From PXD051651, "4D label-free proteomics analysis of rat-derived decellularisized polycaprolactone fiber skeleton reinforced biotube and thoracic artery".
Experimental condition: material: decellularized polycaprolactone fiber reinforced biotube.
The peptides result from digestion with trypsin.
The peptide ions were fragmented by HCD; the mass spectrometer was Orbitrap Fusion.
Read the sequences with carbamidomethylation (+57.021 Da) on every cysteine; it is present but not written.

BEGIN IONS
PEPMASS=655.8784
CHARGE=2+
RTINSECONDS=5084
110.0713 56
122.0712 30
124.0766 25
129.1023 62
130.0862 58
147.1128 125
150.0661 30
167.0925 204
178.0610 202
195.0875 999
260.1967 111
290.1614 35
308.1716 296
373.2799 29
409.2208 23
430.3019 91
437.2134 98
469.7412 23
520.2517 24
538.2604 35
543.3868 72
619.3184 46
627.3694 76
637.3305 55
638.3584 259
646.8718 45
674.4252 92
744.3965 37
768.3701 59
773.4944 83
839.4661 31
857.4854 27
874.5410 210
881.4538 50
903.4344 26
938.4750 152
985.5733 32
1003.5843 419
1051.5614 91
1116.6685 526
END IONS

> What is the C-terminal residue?
K, that is, lysine.

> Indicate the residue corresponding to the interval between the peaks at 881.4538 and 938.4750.
Measured gap 57.0212 versus residue mass 57.0215: a match to glycine (G).

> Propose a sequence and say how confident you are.
1) GHLETVMLGLLK	very strong, 99%

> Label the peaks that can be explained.
immonium H = 110.07, y1-18 = 129.10, y1-17 = 130.09, y1 = 147.11, a2 = 167.09, b2 = 195.09, y2 = 260.20, b3-18 = 290.16, b3 = 308.17, y3 = 373.28, a4 = 409.22, y4 = 430.30, b4 = 437.21, b9^2+ = 469.74, b5-18 = 520.25, b5 = 538.26, y5 = 543.39, b6-18 = 619.32, y11^2+ = 627.37, b6 = 637.33, parent-18^2+ = 646.87, y6 = 674.43, b7 = 768.37, y7 = 773.49, y8 = 874.54, b8 = 881.45, b9 = 938.48, y9-18 = 985.57, y9 = 1003.58, b10 = 1051.56, y10 = 1116.67